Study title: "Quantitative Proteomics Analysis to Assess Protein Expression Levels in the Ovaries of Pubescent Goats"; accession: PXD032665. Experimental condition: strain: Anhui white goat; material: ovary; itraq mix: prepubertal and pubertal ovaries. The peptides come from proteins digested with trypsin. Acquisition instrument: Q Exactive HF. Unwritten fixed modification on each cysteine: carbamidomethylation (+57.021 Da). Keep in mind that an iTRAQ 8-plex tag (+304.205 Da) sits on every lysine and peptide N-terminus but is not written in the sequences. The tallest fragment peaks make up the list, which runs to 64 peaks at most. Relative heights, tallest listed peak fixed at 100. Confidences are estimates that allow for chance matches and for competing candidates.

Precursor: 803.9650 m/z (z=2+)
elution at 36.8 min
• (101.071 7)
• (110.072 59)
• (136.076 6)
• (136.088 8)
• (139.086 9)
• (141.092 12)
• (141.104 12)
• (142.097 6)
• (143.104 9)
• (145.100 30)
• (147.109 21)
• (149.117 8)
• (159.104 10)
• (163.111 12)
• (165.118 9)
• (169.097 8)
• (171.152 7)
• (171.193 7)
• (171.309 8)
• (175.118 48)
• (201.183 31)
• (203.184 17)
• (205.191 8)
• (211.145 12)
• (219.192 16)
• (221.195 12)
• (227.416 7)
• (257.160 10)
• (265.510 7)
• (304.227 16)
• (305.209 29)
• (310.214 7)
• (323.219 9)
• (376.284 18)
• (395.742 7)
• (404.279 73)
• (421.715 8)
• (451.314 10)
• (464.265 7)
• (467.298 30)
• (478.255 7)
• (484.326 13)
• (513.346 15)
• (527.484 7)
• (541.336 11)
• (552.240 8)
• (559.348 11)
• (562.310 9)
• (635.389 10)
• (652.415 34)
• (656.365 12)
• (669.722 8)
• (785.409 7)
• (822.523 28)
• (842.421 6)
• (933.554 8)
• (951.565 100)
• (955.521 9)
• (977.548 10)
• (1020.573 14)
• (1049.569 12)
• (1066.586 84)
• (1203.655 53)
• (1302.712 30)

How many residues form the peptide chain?
12 residues long.

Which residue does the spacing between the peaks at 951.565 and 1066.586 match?
gap=115.021; residue=asparagine (N) with deamidation; residue mass=115.027

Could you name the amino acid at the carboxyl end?
R, that is, arginine.

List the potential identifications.
VHN[Deamidated]EGLPAPIVR
P(correct): 99%

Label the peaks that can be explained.
110.072 immonium H, 141.104 int. PA-CO, 169.097 int. PA, 175.118 y1, 211.145 int. LP, 257.160 y2-NH3, 310.214 int. PIV, 376.284 a1, 404.279 b1, 467.298 y4-NH3, 478.255 b6²⁺, 484.326 y4, 513.346 a2, 541.336 b2, 562.310 b8²⁺, 635.389 y6-NH3, 652.415 y6, 656.365 b3, 785.409 b4, 822.523 y8, 842.421 b5, 933.554 y9-H2O, 951.565 y9, 955.521 b6, 1049.569 y10-NH3, 1066.586 y10, 1203.655 y11

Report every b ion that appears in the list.
b1, b2, b3, b4, b5, b6 and b8.